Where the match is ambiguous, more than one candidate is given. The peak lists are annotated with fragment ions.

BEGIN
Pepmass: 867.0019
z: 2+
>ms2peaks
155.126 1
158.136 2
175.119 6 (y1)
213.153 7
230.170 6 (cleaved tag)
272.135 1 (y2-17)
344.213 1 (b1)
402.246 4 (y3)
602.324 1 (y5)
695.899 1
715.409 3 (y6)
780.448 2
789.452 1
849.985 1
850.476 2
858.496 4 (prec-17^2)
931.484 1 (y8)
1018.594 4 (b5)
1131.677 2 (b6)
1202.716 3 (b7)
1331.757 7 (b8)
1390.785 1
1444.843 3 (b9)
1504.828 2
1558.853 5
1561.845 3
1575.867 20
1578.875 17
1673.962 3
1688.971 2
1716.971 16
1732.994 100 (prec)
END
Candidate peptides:
- (tmt)-NTK(tmt)SEIAELNR (0.99)
PTMs: a TMT 6/10/11-plex tag on the N-terminus and a TMT 6/10/11-plex tag on K3 | Chemical formula: C68[13C]8H131N19[15N]2O24 | Precursor error: +0.4 ppm | Matched intensity: 63% | Bond coverage: 8 of 10 | Protein's organism: Homo sapiens | Neutral mass: 1731.989 Da | Residues whose order the peaks leave open: T2-K3, S4-E5

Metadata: Biological source: Homo sapiens. The sample: material: esophageal biopsy; multiplexed: Barrett's esophagus, paired adjacent normal and non-Barrett's control biopsies. Protein digestion was performed with trypsin. The instrument was Q Exactive HF-X. Processing: isotope clusters collapsed and converted to charge 1; other peaks left as measured.